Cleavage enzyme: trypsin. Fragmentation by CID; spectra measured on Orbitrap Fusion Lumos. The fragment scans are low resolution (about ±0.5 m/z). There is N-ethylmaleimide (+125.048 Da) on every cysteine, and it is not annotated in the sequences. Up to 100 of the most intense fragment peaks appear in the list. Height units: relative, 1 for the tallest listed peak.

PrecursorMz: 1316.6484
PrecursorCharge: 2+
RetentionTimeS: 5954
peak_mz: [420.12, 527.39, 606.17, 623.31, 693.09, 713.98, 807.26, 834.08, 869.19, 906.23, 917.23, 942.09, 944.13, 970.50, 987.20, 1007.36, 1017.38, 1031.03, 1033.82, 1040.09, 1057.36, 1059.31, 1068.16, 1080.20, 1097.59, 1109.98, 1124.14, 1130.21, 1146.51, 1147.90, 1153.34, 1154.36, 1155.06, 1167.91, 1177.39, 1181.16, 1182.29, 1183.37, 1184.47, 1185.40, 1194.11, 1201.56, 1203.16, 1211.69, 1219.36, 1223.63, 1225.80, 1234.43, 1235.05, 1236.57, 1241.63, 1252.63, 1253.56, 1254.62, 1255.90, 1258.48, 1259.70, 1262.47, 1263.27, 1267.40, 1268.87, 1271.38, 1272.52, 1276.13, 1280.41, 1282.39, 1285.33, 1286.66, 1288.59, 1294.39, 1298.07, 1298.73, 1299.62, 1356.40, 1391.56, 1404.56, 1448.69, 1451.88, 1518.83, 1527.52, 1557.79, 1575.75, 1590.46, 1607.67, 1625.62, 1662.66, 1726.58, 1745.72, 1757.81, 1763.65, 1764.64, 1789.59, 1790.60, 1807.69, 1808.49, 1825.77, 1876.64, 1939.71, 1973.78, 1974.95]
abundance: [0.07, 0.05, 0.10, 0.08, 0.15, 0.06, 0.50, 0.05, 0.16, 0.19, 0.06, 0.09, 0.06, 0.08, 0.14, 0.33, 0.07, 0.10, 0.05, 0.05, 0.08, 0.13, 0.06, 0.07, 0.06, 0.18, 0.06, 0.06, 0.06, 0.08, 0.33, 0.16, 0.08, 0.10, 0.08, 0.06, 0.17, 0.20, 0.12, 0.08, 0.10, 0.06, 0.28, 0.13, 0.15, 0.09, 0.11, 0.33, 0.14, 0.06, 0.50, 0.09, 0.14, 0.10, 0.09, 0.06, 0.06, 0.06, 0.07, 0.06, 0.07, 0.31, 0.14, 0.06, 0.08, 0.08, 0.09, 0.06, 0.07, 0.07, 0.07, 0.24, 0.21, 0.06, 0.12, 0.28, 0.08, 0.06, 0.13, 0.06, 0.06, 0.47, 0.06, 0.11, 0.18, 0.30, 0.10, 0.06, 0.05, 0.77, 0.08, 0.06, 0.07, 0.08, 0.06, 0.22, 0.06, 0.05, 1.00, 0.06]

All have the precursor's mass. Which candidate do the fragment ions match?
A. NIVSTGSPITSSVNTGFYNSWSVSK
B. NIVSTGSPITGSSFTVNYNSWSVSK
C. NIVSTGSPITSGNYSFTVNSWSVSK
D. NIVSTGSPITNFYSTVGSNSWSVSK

Answer: C
The b and y ion matches total 21 for A, 22 for B, 30 for C and 19 for D.

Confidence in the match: 0.99
Assignments: 420.12 is y4; 606.17 is y5; 693.09 is y6; 807.26 is y7; 906.23 is y8; 1007.36 is y9; 1241.63 is y11; 1404.56 is y12; 1575.75 is y14; 1662.66 is y15; 1763.65 is y16; 1876.64 is y17; 1973.78 is y18; 1031.03 is y19++; 1059.31 is y20++; 1109.98 is y21++; 1153.34 is y22++; 1203.16 is y23++; 1259.70 is y24++; 869.19 is b9; 970.50 is b10; 1057.36 is b11; 1391.56 is b14; 1625.62 is b16; 1726.58 is b17; 1825.77 is b18; 1939.71 is b19; 1745.72 is y16-H2O; 1194.11 is y23-H2O++; 1607.67 is b16-H2O; 1807.69 is b18-H2O; 1764.64 is y16 iso1; 1808.49 is b18-H2O iso1; 1974.95 is y18 iso1